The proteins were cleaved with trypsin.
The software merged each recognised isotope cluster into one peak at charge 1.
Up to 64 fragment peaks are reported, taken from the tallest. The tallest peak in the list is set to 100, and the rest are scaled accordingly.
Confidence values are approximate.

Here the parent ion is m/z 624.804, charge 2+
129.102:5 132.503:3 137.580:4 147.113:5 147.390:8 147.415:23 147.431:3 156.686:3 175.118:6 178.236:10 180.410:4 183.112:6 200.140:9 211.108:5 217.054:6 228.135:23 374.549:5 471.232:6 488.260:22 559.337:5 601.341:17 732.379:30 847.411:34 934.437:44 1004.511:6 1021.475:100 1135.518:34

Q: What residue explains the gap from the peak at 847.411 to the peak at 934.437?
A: They sit 87.026 apart, and that matches serine (S) (residue mass 87.032).

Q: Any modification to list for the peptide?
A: Yes, it has deamidation on N5.

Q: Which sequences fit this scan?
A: INSSN(+0.98)MLNQAR 99%

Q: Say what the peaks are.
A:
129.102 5 ?
132.503 3 ?
137.580 4 ?
147.113 5 ?
147.390 8 ?
147.415 23 ?
147.431 3 ?
156.686 3 ?
175.118 6 y1
178.236 10 ?
180.410 4 ?
183.112 6 ?
200.140 9 a2
211.108 5 b2-NH3
217.054 6 ?
228.135 23 b2
374.549 5 ?
471.232 6 y4-NH3
488.260 22 y4
559.337 5 ?
601.341 17 y5
732.379 30 y6
847.411 34 y7
934.437 44 y8
1004.511 6 ?
1021.475 100 y9
1135.518 34 y10

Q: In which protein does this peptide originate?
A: V-type proton ATPase subunit E (LOC113499397, A0A7E5W4T6, Trichoplusia ni), residues 70 to 80.